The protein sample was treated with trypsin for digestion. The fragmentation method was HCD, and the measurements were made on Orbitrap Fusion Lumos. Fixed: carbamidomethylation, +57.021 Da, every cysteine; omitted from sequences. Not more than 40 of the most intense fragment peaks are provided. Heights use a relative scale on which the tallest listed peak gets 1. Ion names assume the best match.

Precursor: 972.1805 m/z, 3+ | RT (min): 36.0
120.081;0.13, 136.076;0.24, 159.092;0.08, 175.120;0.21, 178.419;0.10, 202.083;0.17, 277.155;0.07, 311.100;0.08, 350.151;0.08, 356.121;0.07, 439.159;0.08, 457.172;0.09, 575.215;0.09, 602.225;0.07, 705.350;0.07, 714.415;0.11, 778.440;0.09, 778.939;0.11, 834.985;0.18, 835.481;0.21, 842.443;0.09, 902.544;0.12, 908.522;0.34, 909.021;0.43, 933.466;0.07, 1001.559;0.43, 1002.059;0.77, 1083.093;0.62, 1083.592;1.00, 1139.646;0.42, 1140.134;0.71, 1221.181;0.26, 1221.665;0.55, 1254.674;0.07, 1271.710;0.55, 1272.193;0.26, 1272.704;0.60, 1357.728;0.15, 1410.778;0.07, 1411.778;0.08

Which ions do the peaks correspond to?
y1 175.120
y7 902.544
y11 1271.710
y12(2+) 714.415
y13(2+) 778.440
y14(2+) 834.985
y15(2+) 908.522
y16(2+) 1001.559
y17(2+) 1083.093
y18(2+) 1139.646
y19(2+) 1221.181
b2 202.083
y11-NH3 1254.674
y12-NH3 1410.778
b4-NH3 356.121
b5-NH3 457.172
YL internal 277.155
YW internal 350.151
imm F 120.081
imm Y 136.076
imm W 159.092
y13(2+) 13C 778.939
y14(2+) 13C 835.481
y15(2+) 13C 909.021
y16(2+) 13C 1002.059
y17(2+) 13C 1083.592
y11 13C 1272.704
y12-NH3 13C 1411.778

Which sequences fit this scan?
- SNGNTYLYWFLQRPGQSPQLLIYR (prob. 90%)

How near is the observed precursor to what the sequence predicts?
Calculated m/z: 972.1715; error: +9.3 ppm.

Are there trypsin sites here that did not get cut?
No.

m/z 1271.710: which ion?
m/z 1271.710 is due to y11, that is, the last 11 residues (PGQSPQLLIYR), charge 1+.

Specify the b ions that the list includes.
b2.